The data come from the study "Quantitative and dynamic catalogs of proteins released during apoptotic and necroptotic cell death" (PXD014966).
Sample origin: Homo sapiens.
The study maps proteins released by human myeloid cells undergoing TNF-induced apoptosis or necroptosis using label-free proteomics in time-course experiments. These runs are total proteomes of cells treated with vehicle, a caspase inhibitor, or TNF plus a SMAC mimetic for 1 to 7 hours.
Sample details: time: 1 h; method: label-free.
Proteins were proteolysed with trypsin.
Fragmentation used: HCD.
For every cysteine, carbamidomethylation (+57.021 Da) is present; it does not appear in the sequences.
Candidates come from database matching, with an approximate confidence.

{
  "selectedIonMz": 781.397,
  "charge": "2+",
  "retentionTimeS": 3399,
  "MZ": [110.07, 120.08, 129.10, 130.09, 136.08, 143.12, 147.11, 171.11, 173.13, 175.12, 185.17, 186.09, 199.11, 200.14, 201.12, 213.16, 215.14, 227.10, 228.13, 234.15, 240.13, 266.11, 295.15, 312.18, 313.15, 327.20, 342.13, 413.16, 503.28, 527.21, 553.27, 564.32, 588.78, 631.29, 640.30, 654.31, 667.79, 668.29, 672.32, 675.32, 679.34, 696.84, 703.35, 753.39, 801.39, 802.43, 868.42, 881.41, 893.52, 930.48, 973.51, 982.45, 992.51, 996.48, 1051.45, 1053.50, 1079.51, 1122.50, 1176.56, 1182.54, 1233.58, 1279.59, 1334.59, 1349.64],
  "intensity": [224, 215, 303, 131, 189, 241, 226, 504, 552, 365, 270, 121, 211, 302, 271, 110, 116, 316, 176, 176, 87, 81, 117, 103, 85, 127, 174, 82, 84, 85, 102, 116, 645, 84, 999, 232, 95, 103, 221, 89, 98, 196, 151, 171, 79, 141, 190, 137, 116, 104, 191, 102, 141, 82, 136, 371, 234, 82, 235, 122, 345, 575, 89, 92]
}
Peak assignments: imm(F) = 120.08, y1-H2O = 129.10, y1-NH3 = 130.09, y1 = 147.11, a2 = 185.17, b2 = 213.16, y2 = 234.15, b3 = 327.20, y11++ = 675.32, b8 = 973.51, y9 = 1122.50, y11 = 1349.64
Shortlist:
- VINIDFRDPEESK | 90%
Modifications: none
Formula: C68H108N18O24
Monoisotopic mass: 1560.7784 Da
Intensity explained: 16%
Cleavages seen: 6 of 12
From protein: Prolyl endopeptidase (PREP, P48147)
Protein's organism: Homo sapiens
Measured neutral mass: 1560.779 Da